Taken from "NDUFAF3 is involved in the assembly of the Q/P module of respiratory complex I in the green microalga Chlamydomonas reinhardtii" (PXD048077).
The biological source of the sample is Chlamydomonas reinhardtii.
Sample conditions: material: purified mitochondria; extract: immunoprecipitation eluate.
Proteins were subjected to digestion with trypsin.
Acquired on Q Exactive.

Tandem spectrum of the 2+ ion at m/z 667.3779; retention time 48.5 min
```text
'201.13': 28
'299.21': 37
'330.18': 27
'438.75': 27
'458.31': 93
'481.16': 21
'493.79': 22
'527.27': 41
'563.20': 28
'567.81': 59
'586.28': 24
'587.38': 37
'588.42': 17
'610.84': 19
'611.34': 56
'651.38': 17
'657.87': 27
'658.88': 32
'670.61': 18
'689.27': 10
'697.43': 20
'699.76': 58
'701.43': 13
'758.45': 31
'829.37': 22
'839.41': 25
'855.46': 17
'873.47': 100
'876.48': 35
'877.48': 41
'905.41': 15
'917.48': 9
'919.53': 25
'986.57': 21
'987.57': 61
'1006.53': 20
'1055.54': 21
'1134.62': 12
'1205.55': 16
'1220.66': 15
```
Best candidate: ISFIDGDKGILR (99%)
Calculated mass: 1332.7402 Da | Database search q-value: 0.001 | Protein match: Citrate synthase (CHLRE_03g149100v5, A0A2K3DVJ7) | Position in protein: 92-103 | Taxon: Chlamydomonas reinhardtii | Precursor neutral mass: 1332.741 Da | Residues whose order the peaks leave open: S2-F3, D7-K8, G9-R12
Assigned peaks: [(299.21, "int(KGI)"), (330.18, "b3-H2O"), (458.31, "y4"), (493.79, "y9++"), (610.84, "y11++"), (658.88, "prec-NH3++"), (701.43, "y6"), (758.45, "y7"), (855.46, "y8-H2O"), (873.47, "y8"), (986.57, "y9"), (1220.66, "y11")]